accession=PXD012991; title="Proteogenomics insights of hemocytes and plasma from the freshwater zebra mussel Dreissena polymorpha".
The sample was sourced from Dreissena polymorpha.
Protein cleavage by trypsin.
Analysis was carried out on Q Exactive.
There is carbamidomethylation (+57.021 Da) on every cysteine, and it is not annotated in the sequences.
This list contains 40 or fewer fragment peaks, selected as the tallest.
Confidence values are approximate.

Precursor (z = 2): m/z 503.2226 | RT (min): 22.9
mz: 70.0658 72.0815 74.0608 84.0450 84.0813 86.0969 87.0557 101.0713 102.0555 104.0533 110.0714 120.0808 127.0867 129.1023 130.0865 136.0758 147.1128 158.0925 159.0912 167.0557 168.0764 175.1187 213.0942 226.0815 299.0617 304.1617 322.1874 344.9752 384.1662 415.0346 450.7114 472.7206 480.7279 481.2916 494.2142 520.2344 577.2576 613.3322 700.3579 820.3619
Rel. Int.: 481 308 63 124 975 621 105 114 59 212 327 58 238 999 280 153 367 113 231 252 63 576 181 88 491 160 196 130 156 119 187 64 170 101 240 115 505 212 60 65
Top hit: QGGWGSEER
Confidence in the match: confident
Formula: C41H60N14O16 | Theoretical neutral mass: 1004.4312 Da | Precursor mass error: -0.5 ppm | Matched intensity: 25% | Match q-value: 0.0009
Peaks accounted for: 84.05 imm. E-H2O, 101.07 a1, 102.06 imm. E, 158.09 a2, 159.09 imm. W, 168.08 b2-H2O, 175.12 y1, 226.08 b3-NH3, 304.16 y2, 494.21 precursor-H2O++, 520.23 y4, 577.26 y5, 820.36 y7